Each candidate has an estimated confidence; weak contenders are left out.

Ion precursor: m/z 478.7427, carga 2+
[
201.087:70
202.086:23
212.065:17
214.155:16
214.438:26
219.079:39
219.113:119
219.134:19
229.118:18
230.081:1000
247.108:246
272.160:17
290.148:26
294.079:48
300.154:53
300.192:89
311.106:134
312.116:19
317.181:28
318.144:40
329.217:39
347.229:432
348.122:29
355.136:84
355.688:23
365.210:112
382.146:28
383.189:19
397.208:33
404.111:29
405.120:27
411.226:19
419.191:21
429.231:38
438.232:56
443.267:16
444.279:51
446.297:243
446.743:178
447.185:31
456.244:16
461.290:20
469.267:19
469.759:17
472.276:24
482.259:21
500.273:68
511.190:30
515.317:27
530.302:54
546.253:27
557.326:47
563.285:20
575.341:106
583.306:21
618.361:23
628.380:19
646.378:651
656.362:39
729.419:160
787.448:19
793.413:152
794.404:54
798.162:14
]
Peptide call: YM(ox)AEVKK(lac) [low, 45%]; or YM(ox)AEVK(lac)K [very low, 30%]
Annotation, assuming the first:
646.378: y5
347.229: y2
247.108: b2-64
446.297: y3
446.743: p-64^2
729.419: y6-64
793.413: y6
311.106: b2
365.210: y6-64^2
575.341: y4
300.154: AEV internal
557.326: y4-18
318.144: b3-64
329.217: y2-18
397.208: y6^2
447.185: b4-64
511.190: b4
348.122: M(ox)AE internal
382.146: b3
546.253: b5-64
219.134: y1

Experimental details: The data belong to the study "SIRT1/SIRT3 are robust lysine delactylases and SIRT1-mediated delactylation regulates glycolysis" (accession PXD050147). The sample was prepared from Homo sapiens. Conditions of this sample: strain: HepG2; material: cells; health: hepatoblastoma; genotype: SIRT1 knockout; extract: lysine lactylation peptide enrichment (pan anti-Kla). The proteins underwent trypsin digestion. Setup: Q Exactive HF, HCD.